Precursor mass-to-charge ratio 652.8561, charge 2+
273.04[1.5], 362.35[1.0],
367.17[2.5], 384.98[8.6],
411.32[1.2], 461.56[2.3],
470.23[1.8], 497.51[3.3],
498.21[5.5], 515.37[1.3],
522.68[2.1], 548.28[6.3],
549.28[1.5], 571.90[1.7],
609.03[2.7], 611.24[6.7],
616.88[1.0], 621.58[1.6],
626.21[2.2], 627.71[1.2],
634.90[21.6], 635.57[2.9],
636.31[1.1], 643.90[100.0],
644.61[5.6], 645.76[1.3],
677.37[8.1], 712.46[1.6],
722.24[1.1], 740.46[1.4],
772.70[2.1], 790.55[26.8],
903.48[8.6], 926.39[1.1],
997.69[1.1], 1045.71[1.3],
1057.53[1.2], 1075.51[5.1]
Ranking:
1. QTTAIIESVAGSK (confidence 0.99)
PTMs: none
Elemental formula: C55H97N15O21
Calculated mass: 1303.6983 Da
Share of listed intensity explained: 73%
Bond coverage: 5 of 12
Measured neutral mass: 1303.698 Da
Fragment annotation: 384.98 = b(4)-NH3, 497.51 = b(5)-H2O, 498.21 = b(5)-NH3, 548.28 = y(6), 549.28 = y(6) isotope, 611.24 = b(6)-NH3, 643.90 = parent-H2O++, 677.37 = y(7), 790.55 = y(8), 903.48 = y(9), 1075.51 = y(11)

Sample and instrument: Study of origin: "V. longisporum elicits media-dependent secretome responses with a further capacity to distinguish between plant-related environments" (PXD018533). Organism(s): Verticillium longisporum. Protein digestion was performed with trypsin. Fragmentation: CID; instrument: LTQ Orbitrap Velos. Fragment tolerance: 0.5 m/z.